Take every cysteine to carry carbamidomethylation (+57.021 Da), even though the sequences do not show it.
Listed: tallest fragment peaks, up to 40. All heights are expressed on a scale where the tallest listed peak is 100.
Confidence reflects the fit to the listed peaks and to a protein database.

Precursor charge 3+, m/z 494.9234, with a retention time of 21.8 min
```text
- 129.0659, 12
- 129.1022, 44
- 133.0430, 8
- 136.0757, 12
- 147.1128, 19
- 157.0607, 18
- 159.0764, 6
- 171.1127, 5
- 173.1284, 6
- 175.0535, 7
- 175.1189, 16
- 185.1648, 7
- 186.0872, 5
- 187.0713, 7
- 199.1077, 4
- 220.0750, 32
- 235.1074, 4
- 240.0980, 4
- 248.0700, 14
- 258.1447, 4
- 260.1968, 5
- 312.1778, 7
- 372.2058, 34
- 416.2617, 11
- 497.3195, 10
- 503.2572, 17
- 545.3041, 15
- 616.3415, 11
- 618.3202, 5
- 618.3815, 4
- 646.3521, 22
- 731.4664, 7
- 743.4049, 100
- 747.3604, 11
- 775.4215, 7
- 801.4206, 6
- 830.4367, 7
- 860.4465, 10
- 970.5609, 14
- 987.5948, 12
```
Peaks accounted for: y1 +R at 175.1189, y4 +PPK at 497.3195
Best candidate: DKSPSEGDVAPPKR [uncertain, 60%]; anything else [uncertain, 40%]
Neutral mass: 1481.748 Da
Probably co-isolated: CSPTEAAVR/2 at m/z 495.74, with b2 at 248.0700, y4 at 416.2617, y5 at 545.3041, y6 at 646.3521, y7 at 743.4049, y8 at 830.4367

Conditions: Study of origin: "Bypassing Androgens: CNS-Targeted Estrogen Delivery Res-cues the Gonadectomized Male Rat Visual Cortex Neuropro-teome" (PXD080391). Material from Rattus norvegicus was analysed. The study asks how androgen deprivation by orchiectomy changes the visual cortex proteome of male Brown Norway rats. It also tests whether brain-targeted estradiol delivery from DHED prodrug eye drops reverses these changes. The discovery comparison is intact (naive) versus orchiectomized rats, n=5 each; a second set compares orchiectomized rats given DHED or vehicle eye drops for 21 days. The sample: strain: Brown Norway; material: visual cortex; treatment: orchiectomy. The protease used was trypsin. Tandem mass spectra were obtained on Orbitrap Exploris 480.